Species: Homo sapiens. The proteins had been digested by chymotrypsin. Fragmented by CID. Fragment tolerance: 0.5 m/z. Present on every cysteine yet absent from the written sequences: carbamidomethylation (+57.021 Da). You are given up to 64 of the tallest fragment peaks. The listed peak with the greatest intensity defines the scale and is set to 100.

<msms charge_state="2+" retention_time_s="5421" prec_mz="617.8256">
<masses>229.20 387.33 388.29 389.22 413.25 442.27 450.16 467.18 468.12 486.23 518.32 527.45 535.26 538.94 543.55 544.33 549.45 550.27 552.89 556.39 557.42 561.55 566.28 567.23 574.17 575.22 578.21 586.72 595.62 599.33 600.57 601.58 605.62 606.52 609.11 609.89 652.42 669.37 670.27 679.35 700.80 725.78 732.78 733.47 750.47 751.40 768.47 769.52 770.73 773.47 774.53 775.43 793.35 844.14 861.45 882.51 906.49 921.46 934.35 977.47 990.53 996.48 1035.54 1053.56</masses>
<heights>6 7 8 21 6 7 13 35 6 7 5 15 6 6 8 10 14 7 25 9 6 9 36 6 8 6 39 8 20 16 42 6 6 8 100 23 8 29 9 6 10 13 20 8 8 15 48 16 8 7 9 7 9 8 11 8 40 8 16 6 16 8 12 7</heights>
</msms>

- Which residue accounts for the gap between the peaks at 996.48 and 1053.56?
  Gap: 57.08 | Match: glycine (G) | Residue mass: 57.02

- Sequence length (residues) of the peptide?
  Peptide length = 11 residues.

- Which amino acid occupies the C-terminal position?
  Tyrosine (Y)

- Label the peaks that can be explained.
  467.18: y4; 566.28: y5 +V; 679.35: y6 +L; 793.35: y7 +N; 921.46: y8 +Q; 442.27: b4; 556.39: b5 +N; 669.37: b6 +L; 768.47: b7 +V; 882.51: b8 +N; 996.48: b9 +N; 1053.56: b10 +G; 450.16: y4-NH3; 652.42: b6-NH3; 750.47: b7-H2O; 751.40: b7-NH3; 1035.54: b10-H2O; 609.11: precursor-H2O^2+; 468.12: y4 13C; 567.23: y5 13C; 670.27: b6 13C; 769.52: b7 13C

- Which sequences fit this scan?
  TLVQNLVNNGY (prob. 99%)

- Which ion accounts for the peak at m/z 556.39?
  The ion b5 accounts for m/z 556.39: the first 5 residues (TLVQN), charge 1+.